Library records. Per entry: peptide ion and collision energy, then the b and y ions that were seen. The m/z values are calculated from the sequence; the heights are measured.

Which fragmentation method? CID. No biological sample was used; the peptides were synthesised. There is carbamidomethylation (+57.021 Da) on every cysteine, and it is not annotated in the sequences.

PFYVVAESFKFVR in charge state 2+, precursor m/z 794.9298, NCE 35
245.128[12] b2
274.187[3] y2
392.229[1] y6 2+
408.192[45] b3
421.256[17] y3
492.269[1] y8 2+
507.260[38] b4
541.803[5] y9 2+
549.351[10] y4
584.805[1] b10 2+
591.338[5] y10 2+
606.329[23] b5
658.340[3] b11 2+
672.869[50] y11 2+
677.366[18] b6
696.419[17] y5
746.403[15] y12 2+
783.451[43] y6
806.408[5] b7
893.440[9] b8
912.494[50] y7
983.531[100] y8
1040.509[3] b9
1082.599[85] y9
1168.604[5] b10
1181.668[26] y10
1315.672[5] b11
1344.731[15] y11
1414.741[10] b12
1491.799[1] y12

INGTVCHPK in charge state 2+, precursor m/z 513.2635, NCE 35
147.113[1] y1
228.134[30] b2
244.166[26] y2
285.156[6] b3
371.189[1] y6 2+
381.224[19] y3
386.203[6] b4
399.700[16] y7 2+
440.211[3] b8 2+
456.721[56] y8 2+
485.272[11] b5
541.255[29] y4
640.324[36] y5
741.371[12] y6
782.361[40] b7
798.393[100] y7
879.414[7] b8
912.436[19] y8

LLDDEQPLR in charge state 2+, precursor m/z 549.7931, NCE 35
175.119[3] y1
227.175[19] b2
257.161[1] y4 2+
288.203[1] y2
321.682[1] y5 2+
342.202[7] b3
379.196[1] y6 2+
385.256[50] y3
436.709[2] y7 2+
457.229[9] b4
493.251[9] y8 2+
513.314[19] y4
586.272[7] b5
642.357[12] y5
714.330[20] b6
757.384[15] y6
811.383[1] b7
872.411[100] y7
924.467[5] b8
985.495[4] y8

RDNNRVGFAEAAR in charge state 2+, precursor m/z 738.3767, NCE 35
272.135[5] b2
317.193[4] y3
378.199[1] b6 2+
446.236[1] y4
480.244[1] b8 2+
500.221[5] b4
517.273[1] y5
580.284[2] b10 2+
602.813[10] y11 2+
651.321[30] b12 2+
656.322[1] b5
660.326[62] y12 2+
664.341[1] y6
721.363[100] y7
820.431[3] y8
959.481[1] b8
976.532[4] y9
1030.518[1] b9
1090.575[1] y10
1159.560[2] b10
1204.618[10] y11
1230.597[1] b11
1301.635[5] b12
1319.645[2] y12

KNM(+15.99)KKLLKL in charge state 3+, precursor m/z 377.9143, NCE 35
132.102[13] y1
195.594[1] b3 2+
243.145[4] b2
243.686[1] y4 2+
260.197[6] y2
307.734[26] y5 2+
323.689[13] b5 2+
373.281[4] y3
390.181[4] b3
436.773[26] b7 2+
445.299[11] y7 2+
486.365[24] y4
502.320[100] y8 2+
518.276[12] b4
614.460[6] y5
646.370[1] b5
742.555[1] y6
759.455[1] b6
872.539[4] b7

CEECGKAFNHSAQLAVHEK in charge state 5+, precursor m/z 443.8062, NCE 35
147.113[10] y1
171.432[5] y4 3+
195.111[3] y5 3+
207.111[14] y3 2+
256.645[11] y4 2+
276.155[10] y2
290.081[11] b2
292.164[6] y5 2+
299.171[1] y8 3+
328.182[8] y9 3+
348.706[3] y6 2+
373.868[13] y10 3+
382.639[3] b6 2+
411.831[63] b10 3+
411.883[63] y11 3+
413.214[79] y3
418.157[14] b7 2+
419.123[13] b3
448.253[4] y8 2+
464.520[19] b12 3+
484.585[5] y13 3+
491.691[66] b8 2+
491.769[66] y9 2+
507.207[100] b13 3+
512.283[94] y4
527.283[17] y14 3+
544.901[52] b14 3+
546.290[28] y15 3+
548.713[15] b9 2+
568.580[7] b15 3+
579.154[10] b4
583.320[37] y5
601.603[7] b16 3+
617.242[63] b10 2+
617.320[63] y11 2+
636.175[7] b5
642.648[1] y17 3+
647.289[2] b17 3+
685.662[6] y18 3+
690.855[1] y12 2+
696.277[21] b12 2+
696.404[21] y6
760.306[34] b13 2+
790.421[1] y14 2+
816.848[16] b14 2+
818.931[2] y15 2+
824.462[1] y7
835.307[2] b7
852.367[5] b15 2+
895.500[1] y8
898.947[1] y16 2+